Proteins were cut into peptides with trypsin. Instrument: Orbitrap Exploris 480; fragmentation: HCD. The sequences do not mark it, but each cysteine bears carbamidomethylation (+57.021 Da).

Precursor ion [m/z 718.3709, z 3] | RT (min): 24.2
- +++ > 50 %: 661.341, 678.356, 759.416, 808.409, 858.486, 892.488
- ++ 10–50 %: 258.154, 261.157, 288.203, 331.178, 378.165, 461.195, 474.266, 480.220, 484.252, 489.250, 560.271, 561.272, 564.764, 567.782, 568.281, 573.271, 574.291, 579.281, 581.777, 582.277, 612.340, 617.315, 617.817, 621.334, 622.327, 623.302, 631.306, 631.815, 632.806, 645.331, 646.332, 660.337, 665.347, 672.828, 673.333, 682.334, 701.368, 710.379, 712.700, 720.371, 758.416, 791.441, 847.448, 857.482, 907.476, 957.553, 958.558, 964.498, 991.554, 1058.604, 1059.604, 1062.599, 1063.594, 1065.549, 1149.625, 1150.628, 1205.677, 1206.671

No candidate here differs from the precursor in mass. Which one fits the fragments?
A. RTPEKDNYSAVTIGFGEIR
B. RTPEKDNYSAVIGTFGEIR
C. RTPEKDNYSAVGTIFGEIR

Option A, RTPEKDNYSAVTIGFGEIR. Looking at matched b and y ions, we get 14 for A, 12 for B and 12 for C.

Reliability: secure, 99%
Explained peaks: b2+ 258.154; y2+ 288.203; y4+ 474.266; b4+ 484.252; b10++ 581.777; b10++ 13C 582.277; b5+ 612.340; y5+ 621.334; b11++ 631.306; b12-H2O++ 672.828; y6+ 678.356; p-NH3+++ 712.700; y7+ 791.441; y8+ 892.488; y9+ 991.554; y10+ 1062.599; y10+ 13C 1063.594; y11+ 1149.625
Looks chimeric with: TEFTVVLANAGANK/2 at m/z 717.88, with y2+ 261.157; b3+ 378.165; y6+ 574.291; y7+ 645.331; y8+ 758.416; y9+ 857.482